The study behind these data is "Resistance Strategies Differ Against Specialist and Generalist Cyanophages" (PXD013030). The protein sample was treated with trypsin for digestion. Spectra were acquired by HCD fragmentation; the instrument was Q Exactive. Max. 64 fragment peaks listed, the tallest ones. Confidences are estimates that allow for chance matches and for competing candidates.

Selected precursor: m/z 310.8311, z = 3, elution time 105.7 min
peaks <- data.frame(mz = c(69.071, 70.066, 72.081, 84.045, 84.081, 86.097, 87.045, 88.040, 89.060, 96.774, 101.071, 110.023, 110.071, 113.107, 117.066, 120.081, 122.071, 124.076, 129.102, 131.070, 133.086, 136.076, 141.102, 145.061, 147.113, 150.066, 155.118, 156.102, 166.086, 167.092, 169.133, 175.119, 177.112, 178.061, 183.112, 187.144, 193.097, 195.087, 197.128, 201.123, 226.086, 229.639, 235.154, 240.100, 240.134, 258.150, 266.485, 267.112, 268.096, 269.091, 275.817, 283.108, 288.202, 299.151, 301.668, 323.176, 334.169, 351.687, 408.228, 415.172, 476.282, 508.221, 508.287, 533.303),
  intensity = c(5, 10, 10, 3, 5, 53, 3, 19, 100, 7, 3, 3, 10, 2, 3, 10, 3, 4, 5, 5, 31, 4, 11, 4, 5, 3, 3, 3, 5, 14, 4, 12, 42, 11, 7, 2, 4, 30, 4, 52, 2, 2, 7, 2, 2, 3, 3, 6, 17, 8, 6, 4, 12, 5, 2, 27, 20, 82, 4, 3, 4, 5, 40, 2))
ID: DLGFSHVR
ID confidence: 85%
Elemental formula: C41H63N13O12
Precursor error: -0.5 ppm
Explained intensity: 36%
Precursor neutral mass: 929.471 Da
Fragment annotation: Imm-V = 72.081, Imm-L/I = 86.097, a1 = 88.040, Imm-H = 110.071, Imm-F = 120.081, y1 = 175.119, a2 = 201.123, a3 = 258.150, y5^2 = 323.176, y6^2 = 351.687, y7^2 = 408.228